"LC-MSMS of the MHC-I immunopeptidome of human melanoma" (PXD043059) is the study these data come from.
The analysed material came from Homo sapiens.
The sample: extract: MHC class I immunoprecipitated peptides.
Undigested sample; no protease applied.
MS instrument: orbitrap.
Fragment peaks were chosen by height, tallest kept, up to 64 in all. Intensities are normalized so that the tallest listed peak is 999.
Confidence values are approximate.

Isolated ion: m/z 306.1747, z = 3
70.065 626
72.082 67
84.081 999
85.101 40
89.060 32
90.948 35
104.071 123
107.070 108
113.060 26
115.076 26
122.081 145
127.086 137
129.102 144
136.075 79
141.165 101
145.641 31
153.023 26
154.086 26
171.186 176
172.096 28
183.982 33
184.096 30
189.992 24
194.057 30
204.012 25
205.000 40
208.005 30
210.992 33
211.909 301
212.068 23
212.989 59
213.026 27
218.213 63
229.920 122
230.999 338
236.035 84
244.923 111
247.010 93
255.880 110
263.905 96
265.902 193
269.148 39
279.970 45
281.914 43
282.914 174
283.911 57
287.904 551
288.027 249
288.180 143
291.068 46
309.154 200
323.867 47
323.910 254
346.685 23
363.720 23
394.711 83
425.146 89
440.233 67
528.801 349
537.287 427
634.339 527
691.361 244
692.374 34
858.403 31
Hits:
1) KPGPPHRAG | firm
Mods: none
Theoretical neutral mass: 915.5039 Da
Precursor mass error: -1.8 ppm
Share of listed intensity explained: 35%
Bond coverage: 5 of 8
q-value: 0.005
From protein: Syndecan-3 (SDC3, O75056)
Position in protein: 2-10
Taxon: Homo sapiens
Order not shown by the fragments: H6-G9
Peak identities: 84.081 (imm K-17), 70.065 (imm P), 634.339 (y6), 537.287 (y5), 691.361 (y7), 394.711 (y8^2+), 440.233 (y4), 269.148 (y5^2+)